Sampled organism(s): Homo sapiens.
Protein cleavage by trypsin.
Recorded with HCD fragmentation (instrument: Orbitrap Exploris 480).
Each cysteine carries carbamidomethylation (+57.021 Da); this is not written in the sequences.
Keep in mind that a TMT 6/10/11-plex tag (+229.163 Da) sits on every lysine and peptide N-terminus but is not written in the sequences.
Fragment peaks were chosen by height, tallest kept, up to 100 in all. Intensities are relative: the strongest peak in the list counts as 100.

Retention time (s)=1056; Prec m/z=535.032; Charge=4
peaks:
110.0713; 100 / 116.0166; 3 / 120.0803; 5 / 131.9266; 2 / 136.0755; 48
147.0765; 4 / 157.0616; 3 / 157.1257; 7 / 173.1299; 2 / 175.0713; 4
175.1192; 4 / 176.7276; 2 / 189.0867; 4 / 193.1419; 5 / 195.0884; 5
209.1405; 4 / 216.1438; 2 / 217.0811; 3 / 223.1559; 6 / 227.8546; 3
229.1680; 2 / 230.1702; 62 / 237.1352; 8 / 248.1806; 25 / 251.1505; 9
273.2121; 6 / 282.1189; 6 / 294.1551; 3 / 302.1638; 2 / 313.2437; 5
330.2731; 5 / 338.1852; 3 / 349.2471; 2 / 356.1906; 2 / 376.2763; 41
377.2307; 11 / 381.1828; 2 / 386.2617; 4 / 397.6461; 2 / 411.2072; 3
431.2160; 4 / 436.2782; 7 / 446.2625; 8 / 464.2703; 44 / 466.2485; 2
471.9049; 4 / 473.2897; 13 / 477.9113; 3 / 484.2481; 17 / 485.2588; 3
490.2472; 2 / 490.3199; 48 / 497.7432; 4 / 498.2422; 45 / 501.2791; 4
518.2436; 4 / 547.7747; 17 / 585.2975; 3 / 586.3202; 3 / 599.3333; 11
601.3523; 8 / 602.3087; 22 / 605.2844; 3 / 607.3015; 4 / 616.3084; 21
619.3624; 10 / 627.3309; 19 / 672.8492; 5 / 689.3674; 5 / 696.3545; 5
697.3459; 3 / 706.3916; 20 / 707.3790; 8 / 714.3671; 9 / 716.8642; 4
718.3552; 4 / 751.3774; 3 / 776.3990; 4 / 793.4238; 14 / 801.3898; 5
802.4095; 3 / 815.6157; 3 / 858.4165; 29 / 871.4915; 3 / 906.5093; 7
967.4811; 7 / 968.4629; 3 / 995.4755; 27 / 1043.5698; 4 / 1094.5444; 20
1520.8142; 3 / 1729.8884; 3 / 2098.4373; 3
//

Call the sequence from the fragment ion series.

The precursor at m/z 535.032, charge 4+, has a neutral mass of 2136.099 Da.

y ions read from the C-terminal end; the starting point is water plus a proton (19.018):
y1 376.2763: +357.2585 = K(+229.16)
y2 490.3199: +114.0436 = N
y3 619.3624: +129.0425 = E
y4 706.3916: +87.0292 = S
y5 793.4238: +87.0322 = S
y6 906.5093: +113.0855 = L/I
y7 1043.5698: +137.0605 = H
What remains between the final y ion and the whole peptide (MH+)? 1093.54 = an unresolved gap

b series from the N-terminal end, starting value H+ (1.007):
b2 464.2703: +463.2630 = a gap that fits A + Y, or F + S, or H + P, after taking off the terminal +229.16 (order open)
b3 627.3309: +163.0606 = Y
b4 714.3671: +87.0362 = S
b5 801.3898: +87.0227 = S
b6 858.4165: +57.0267 = G
b7 995.4755: +137.0590 = H
b8 1094.5444: +99.0689 = V

So far the sequence reads [463.2630]YSSGHVHLSSENK, with masses in place of the unread parts. L is written for L/I.

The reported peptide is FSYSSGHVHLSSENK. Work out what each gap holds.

(tmt)-FS accounts for the 463.2630 gap (calc. 463.263).
Whole peptide: calculated 2136.101 Da, measured 2136.099.

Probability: 0.99
Fragment ions:
m/z 110.07: Imm-H
m/z 120.08: Imm-F
m/z 136.08: Imm-Y
m/z 147.08: SS-CO internal
m/z 157.06: SS-H2O internal
m/z 175.07: SS internal
m/z 189.09: SE-CO internal
m/z 195.09: GH internal
m/z 209.14: HV-CO internal
m/z 217.08: SE internal
m/z 223.16: HL-CO internal
m/z 230.17: cleaved tag
m/z 237.14: HV internal
m/z 251.15: HL internal
m/z 282.12: SGH internal
m/z 294.16: GHV internal
m/z 349.25: a1
m/z 376.28: y1
m/z 411.21: b9^3+
m/z 431.22: GHVH internal
m/z 436.28: a2
m/z 446.26: b2-H2O
m/z 464.27: b2
m/z 473.29: y2-NH3
m/z 477.91: b11^3+
m/z 490.32: y2
m/z 498.24: b7^2+
m/z 547.77: b8^2+
m/z 599.33: a3
m/z 601.35: y3-H2O
m/z 607.30: b9-H2O^2+
m/z 616.31: b9^2+
m/z 619.36: y3
m/z 627.33: b3
m/z 672.85: b10^2+
m/z 689.37: y4-NH3
m/z 696.35: b4-H2O
m/z 706.39: y4
m/z 714.37: b4
m/z 776.40: y5-NH3
m/z 793.42: y5
m/z 801.39: b5
m/z 858.42: b6
m/z 906.51: y6
m/z 967.48: a7
m/z 995.48: b7
m/z 1043.57: y7
m/z 1094.54: b8